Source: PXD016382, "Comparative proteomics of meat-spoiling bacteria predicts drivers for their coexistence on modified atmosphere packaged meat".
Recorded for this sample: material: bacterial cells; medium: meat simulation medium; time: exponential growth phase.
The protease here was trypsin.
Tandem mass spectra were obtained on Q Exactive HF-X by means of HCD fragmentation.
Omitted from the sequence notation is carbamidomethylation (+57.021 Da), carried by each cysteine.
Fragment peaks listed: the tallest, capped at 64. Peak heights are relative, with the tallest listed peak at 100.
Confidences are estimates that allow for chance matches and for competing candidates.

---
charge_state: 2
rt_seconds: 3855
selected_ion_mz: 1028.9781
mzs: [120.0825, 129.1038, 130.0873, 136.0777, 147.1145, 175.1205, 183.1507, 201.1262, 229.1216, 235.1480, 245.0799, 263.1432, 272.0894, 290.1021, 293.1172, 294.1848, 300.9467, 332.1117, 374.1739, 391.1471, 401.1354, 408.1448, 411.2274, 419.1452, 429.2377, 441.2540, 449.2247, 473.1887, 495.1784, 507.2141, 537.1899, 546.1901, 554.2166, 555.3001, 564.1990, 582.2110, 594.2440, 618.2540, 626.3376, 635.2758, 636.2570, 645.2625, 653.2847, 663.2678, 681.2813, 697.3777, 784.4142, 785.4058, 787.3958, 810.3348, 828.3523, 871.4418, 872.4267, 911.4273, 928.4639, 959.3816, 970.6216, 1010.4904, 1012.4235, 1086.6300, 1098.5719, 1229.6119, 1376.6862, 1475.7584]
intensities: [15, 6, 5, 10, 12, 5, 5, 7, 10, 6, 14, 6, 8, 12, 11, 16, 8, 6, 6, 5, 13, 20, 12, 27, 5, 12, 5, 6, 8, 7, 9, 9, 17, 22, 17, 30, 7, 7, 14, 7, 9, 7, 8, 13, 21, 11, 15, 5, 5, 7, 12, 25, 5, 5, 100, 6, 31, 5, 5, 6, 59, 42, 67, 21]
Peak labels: 120.0825 is F immonium, 129.1038 is y(1)-H2O+, 130.0873 is y(1)-NH3+, 136.0777 is Y immonium, 147.1145 is y(1)+, 235.1480 is int(YV-CO), 245.0799 is int(DE), 263.1432 is int(YV), 272.0894 is b(3)-H2O+, 290.1021 is b(3)+, 293.1172 is int(EY), 294.1848 is y(2)+, 332.1117 is int(SDE), 401.1354 is b(4)-H2O+, 408.1448 is int(DEY), 419.1452 is b(4)+, 441.2540 is y(3)+, 449.2247 is int(VFMA), 495.1784 is int(SDEY), 507.2141 is int(DEYV), 554.2166 is a(5)+, 555.3001 is y(4)+, 564.1990 is b(5)-H2O+, 582.2110 is b(5)+, 626.3376 is y(5)+, 653.2847 is a(6)+, 663.2678 is b(6)-H2O+, 681.2813 is b(6)+, 697.3777 is y(6)+, 784.4142 is y(7)+, 810.3348 is b(7)-H2O+, 828.3523 is b(7)+, 871.4418 is y(8)+, 928.4639 is y(9)+, 1012.4235 is b(9)-H2O+, 1098.5719 is y(11)+, 1229.6119 is y(12)+, 1376.6862 is y(13)+, 1475.7584 is y(14)+
ID: SSDEYVFMAVGSSAANFFK, 0.90
Mods: none
Elemental formula: C93H133N21O30S
Precursor error: +8.2 ppm
Cleavages seen: 15 of 18
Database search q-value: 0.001
Protein match: ATP synthase gamma chain (atpG, A0AAW9JUX2)
Residues the ladder does not order: S1-D3, A9-V10